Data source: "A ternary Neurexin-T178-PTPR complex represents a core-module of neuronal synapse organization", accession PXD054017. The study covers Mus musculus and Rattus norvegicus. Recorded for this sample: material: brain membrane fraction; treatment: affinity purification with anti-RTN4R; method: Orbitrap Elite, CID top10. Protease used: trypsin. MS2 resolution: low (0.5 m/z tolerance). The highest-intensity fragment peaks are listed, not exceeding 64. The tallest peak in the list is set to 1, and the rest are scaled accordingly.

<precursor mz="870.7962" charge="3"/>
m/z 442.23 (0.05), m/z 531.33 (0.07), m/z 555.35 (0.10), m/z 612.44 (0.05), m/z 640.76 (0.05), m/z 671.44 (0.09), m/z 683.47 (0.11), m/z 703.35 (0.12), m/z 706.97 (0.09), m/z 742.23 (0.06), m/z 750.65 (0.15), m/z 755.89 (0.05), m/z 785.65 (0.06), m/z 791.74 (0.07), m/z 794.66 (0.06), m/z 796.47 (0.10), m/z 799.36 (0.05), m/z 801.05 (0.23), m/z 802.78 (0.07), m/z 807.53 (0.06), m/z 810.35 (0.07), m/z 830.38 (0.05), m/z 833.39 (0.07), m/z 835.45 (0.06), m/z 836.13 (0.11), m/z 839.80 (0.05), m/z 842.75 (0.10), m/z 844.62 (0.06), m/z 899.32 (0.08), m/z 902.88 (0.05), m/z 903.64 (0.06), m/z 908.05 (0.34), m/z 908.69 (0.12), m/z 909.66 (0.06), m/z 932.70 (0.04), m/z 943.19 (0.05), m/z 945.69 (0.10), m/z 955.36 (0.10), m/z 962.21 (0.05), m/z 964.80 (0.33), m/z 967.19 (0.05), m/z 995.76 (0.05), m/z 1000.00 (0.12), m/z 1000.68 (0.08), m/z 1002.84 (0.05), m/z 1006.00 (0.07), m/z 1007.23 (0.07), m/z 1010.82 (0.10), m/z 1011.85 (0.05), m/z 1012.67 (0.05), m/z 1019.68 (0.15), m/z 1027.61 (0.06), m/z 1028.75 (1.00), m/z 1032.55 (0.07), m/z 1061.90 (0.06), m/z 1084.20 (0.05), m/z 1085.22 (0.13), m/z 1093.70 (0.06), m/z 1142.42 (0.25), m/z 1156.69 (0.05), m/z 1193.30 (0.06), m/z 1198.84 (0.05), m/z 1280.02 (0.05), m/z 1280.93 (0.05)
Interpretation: (+27.99)-SVLNLGALLTTSATAHETVATGEGLR
How sure: 85%
Close rivals: other, 15%
Formula: C111H188N32O40
Monoisotopic mass: 2609.3661 Da
Precursor mass error: +0.3 ppm
Explained intensity: 59%
Cleavages seen: 14 of 25
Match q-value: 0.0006
Residues the ladder does not order: S1-L3, L9-T10, T14-H16, T18-V19, A20-T21, G22-R26
Peak annotations: 442.23 is b4; 531.33 is y5; 555.35 is b5; 612.44 is b6; 671.44 is y13++; 683.47 is b7; 703.35 is y7; 706.97 is y14++; 750.65 is y15++; 796.47 is b8; 801.05 is y16++; 903.64 is y9; 908.05 is y18++; 945.69 is b19-H2O++; 964.80 is y19++; 1000.00 is y20++; 1019.68 is y21-H2O++; 1028.75 is y21++; 1032.55 is y10; 1085.22 is y22++; 1093.70 is b11-H2O; 1142.42 is y23++